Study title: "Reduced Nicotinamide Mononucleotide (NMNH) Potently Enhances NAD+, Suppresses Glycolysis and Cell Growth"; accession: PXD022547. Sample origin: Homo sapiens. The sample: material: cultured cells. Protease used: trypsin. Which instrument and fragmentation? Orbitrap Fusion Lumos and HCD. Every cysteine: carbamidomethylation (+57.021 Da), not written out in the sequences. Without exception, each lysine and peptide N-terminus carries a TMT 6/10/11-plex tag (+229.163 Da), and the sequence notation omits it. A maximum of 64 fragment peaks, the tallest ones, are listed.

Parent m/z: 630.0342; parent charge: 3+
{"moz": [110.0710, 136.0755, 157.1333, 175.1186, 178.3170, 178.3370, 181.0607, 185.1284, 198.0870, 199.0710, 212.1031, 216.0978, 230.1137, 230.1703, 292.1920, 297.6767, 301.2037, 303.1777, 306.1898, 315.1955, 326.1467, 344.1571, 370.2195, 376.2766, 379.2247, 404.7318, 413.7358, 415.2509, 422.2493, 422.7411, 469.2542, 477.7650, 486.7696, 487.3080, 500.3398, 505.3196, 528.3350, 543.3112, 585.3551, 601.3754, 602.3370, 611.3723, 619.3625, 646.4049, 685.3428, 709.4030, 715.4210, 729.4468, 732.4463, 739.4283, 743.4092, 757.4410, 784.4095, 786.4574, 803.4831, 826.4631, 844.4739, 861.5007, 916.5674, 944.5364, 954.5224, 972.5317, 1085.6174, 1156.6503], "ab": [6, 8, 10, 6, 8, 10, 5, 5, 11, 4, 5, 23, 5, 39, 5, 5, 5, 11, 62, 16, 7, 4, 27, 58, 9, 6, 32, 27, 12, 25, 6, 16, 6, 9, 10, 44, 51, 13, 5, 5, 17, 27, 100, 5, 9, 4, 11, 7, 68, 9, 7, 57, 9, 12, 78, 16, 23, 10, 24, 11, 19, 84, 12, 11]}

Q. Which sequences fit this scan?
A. ANLTQSQIALNEK [near certain]

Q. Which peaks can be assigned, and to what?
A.
376.2766 → y1
505.3196 → y2
619.3625 → y3
732.4463 → y4
803.4831 → y5
916.5674 → y6
415.2509 → b2
528.3350 → b3
757.4410 → b5
844.4739 → b6
972.5317 → b7
1085.6174 → b8
1156.6503 → b9
487.3080 → y2-H2O
602.3370 → y3-NH3
715.4210 → y4-NH3
786.4574 → y5-NH3
611.3723 → b4-H2O
739.4283 → b5-H2O
826.4631 → b6-H2O
954.5224 → b7-H2O
500.3398 → a3
729.4468 → a5
944.5364 → a7
157.1333 → IA-CO internal
185.1284 → IA internal
198.0870 → QS-H2O internal
212.1031 → TQ-H2O internal
216.0978 → QS internal
230.1137 → TQ internal
326.1467 → QSQ-H2O internal
344.1571 → QSQ internal
230.1703 → intact tag

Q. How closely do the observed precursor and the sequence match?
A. theoretical_mz=630.0350; error=-1.2 ppm.

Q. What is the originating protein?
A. Eukaryotic translation initiation factor 3 subunit F (EIF3F, O00303), residues 341 to 353.

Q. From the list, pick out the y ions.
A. y1, y2, y3, y4, y5 and y6.

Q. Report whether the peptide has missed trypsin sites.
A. The peptide contains none.